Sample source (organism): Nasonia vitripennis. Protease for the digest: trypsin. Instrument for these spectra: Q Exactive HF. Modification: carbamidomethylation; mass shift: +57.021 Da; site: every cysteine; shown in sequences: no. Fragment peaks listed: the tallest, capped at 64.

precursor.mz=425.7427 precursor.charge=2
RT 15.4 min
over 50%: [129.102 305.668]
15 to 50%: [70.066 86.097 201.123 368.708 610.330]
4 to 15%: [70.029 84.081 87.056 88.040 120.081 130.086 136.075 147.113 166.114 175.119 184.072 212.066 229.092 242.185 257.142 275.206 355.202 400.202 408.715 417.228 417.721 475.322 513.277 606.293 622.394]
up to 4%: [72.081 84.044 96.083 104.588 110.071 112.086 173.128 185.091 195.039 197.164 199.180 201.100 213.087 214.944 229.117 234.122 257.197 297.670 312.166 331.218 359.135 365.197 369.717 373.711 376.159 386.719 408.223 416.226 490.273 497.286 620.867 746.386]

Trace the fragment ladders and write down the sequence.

A neutral mass of 849.471 Da follows from the precursor at m/z 425.7427 with charge 2+.

y series, read from the C-terminus, beginning at water plus a proton (19.018):
y1 147.113: +128.095 = K
y2 275.206: +128.093 = K
y4 475.322: +200.116 = possibly L/I + S, or T + V (order not shown)
y5 622.394: +147.072 = F
What remains between the final y ion and the whole peptide (MH+)? 228.08 = possibly M + P, or N + N (order not shown)

We read the b series from the N-terminus, starting from a proton (1.007):
b2 229.092: +228.085 = possibly M + P, or N + N (order not shown)
b3 376.159: +147.067 = F

These singly charged ions give only part of the sequence: [gap 228.085]F[gap 200.116]KK.

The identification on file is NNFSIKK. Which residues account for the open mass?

228.085: NN, 228.086 by calculation
200.116: SI, 200.116 by calculation
Total: 849.471 Da calculated, 849.471 Da from the precursor.

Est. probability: 85%
Marked peaks: 84.081 (imm. K-NH3), 86.097 (imm. L/I), 87.056 (a1), 120.081 (imm. F), 129.102 (y1-H2O), 130.086 (y1-NH3), 147.113 (y1), 201.100 (a2), 212.066 (b2-NH3), 229.092 (b2), 257.197 (y2-H2O), 275.206 (y2), 359.135 (b3-NH3), 376.159 (b3), 417.228 (prec-NH3++), 475.322 (y4), 622.394 (y5)